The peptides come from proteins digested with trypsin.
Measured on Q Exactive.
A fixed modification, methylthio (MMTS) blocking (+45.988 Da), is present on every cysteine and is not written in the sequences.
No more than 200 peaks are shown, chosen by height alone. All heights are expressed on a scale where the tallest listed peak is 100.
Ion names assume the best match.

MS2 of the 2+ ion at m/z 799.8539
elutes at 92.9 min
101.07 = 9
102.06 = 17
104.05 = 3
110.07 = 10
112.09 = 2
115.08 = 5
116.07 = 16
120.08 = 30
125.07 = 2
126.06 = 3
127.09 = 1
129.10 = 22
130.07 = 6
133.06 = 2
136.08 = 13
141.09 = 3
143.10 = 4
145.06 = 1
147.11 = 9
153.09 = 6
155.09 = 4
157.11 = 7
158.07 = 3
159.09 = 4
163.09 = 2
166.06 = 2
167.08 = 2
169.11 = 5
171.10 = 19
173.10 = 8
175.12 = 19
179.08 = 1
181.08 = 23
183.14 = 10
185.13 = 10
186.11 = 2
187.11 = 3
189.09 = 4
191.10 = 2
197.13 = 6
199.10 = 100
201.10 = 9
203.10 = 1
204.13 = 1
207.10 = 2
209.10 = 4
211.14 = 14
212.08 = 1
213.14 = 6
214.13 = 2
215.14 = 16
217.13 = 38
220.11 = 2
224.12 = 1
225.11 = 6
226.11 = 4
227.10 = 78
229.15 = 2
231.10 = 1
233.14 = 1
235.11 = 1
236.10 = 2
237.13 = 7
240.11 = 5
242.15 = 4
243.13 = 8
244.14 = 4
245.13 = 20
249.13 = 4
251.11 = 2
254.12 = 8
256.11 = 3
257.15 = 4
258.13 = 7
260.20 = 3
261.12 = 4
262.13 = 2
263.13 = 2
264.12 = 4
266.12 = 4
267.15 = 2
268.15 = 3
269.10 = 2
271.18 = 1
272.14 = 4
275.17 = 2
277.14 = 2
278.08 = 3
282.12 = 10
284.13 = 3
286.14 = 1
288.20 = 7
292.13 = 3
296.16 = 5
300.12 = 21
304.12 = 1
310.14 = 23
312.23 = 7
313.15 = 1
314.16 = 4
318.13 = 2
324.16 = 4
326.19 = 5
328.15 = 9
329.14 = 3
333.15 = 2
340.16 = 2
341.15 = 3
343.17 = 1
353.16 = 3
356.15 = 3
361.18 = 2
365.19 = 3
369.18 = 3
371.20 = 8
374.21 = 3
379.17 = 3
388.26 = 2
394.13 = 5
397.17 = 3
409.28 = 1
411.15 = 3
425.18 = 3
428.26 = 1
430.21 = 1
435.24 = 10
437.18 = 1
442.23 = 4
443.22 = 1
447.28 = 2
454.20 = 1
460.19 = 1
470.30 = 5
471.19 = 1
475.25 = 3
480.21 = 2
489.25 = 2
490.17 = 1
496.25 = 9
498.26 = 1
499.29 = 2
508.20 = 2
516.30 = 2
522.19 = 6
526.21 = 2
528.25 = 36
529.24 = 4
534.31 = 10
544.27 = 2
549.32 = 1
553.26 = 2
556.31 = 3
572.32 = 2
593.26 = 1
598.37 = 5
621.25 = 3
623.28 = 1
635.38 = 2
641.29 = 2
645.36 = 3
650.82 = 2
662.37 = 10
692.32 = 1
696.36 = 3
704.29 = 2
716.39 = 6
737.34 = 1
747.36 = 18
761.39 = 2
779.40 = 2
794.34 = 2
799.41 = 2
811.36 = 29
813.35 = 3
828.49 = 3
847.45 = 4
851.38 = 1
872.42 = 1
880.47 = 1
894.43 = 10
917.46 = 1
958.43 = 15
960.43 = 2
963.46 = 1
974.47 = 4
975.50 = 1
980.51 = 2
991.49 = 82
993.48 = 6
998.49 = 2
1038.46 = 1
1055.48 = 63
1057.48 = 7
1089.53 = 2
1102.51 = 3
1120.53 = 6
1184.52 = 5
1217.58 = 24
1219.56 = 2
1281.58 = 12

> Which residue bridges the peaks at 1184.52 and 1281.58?
The step is 97.06; proline (P) has residue mass 97.05 and matches it.

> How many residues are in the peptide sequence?
13 residues long.

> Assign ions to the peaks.
y1 175.12
y2 288.20
y3 435.24
y4 534.31
y5 662.37
y6 811.36
y7 958.43
y8 1055.48
y8++ 528.25
y9 1184.52
y10 1281.58
y10++ 641.29
b3 318.13
y1-H2O 157.11
y2-NH3 271.18
y5-CH4SO 598.37
y6-CH4SO 747.36
y6-NH3 794.34
y7-CH4SO 894.43
y8-CH4SO 991.49
y8-NH3 1038.46
y8-CH4SO++ 496.25
y9-CH4SO 1120.53
y10-CH4SO 1217.58
b3-H2O 300.12
b4-H2O 397.17
b5-H2O 526.21
a1 102.06
a2 189.09
PEP internal 324.16
TPE internal 328.15
PFC internal 394.13
imm(M) 104.05
imm(R-NH3) 112.09
imm(F) 120.08

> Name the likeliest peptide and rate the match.
ESTPEPFCQVM[+15.9949]LR [0.99]

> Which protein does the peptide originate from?
Lactoylglutathione lyase (KY290_014724, A0ABQ7VS58), residues 218 to 230; it is shared, with other genes numbering 1.

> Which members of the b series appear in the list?
b3.